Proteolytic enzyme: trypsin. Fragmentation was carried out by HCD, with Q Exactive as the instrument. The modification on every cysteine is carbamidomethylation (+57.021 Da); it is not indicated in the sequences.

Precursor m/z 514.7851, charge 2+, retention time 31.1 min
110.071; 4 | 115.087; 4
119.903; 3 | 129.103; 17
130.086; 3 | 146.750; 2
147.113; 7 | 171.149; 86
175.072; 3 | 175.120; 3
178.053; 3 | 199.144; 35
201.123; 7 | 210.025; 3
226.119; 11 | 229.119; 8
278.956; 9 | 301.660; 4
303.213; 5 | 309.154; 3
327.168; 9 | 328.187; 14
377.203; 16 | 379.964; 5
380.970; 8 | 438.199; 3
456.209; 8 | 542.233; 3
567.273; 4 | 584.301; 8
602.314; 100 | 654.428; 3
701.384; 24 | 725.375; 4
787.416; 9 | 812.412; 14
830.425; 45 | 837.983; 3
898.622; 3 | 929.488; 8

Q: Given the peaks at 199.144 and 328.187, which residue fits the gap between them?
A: The separation is 129.043, consistent with glutamate (E) at residue mass 129.043.

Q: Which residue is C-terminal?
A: Lysine, symbol K.

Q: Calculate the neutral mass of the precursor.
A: 1027.556 Da, the result of (m/z minus 1.00728) times 2.

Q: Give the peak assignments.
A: 129.10 is y1-H2O; 130.09 is y1-NH3; 147.11 is y1; 171.15 is a2; 199.14 is b2; 201.12 is internal VE-CO; 226.12 is internal PQ; 229.12 is internal VE; 301.66 is y5 2+; 309.15 is internal PQT-H2O; 327.17 is internal PQT; 328.19 is b3; 377.20 is y3; 456.21 is internal PQTE; 584.30 is y5-H2O; 602.31 is y5; 701.38 is y6; 812.41 is y7-H2O; 830.43 is y7; 929.49 is y8

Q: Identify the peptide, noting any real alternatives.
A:
- VVEVPQTEK (prob. 0.99)

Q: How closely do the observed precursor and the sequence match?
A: By calculation the m/z is 514.7848, which means an error of +0.7 ppm.

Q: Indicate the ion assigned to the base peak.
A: m/z 602.314 = y5; the last 5 residues (PQTEK), charge 1+.